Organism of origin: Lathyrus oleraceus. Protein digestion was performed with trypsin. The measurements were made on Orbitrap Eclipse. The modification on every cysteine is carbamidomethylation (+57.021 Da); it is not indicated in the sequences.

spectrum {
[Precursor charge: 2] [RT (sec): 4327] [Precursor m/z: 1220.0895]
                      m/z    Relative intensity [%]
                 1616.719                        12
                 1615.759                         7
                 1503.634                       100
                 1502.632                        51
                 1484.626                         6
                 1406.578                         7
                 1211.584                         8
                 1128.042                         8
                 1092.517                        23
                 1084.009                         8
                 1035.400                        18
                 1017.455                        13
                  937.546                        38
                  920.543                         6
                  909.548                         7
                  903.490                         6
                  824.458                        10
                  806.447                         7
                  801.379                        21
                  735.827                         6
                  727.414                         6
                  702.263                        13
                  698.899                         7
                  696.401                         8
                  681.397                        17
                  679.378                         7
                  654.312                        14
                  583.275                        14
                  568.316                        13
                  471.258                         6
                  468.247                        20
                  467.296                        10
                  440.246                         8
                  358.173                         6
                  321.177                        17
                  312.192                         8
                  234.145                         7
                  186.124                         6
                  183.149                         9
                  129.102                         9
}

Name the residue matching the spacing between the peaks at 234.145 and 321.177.
The separation is 87.032, consistent with serine (S) at residue mass 87.032.

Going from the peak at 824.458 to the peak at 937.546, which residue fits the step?
Observed 113.088, residue mass 113.084, matched to leucine or isoleucine (L/I).

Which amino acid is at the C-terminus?
The residue is lysine (K).

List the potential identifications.
GKAPITQQLPGESDTDFADFSSK [0.99]

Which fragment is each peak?
129.102: y1-H2O, 186.124: b2, 234.145: y2, 312.192: internal PIT, 321.177: y3, 358.173: internal TQQ, 467.296: b5, 468.247: y4, 471.258: internal ITQQ, 583.275: y5, 654.312: y6, 679.378: b7-NH3, 681.397: internal PITQQL, 696.401: b7, 801.379: y7, 806.447: b8-H2O, 824.458: b8, 909.548: a9, 937.546: b9, 1017.455: y9, 1211.584: p-NH3++, 1484.626: y14-H2O, 1502.632: y14

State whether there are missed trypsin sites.
1, after K2.

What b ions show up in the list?
b2, b5, b7, b8 and b9.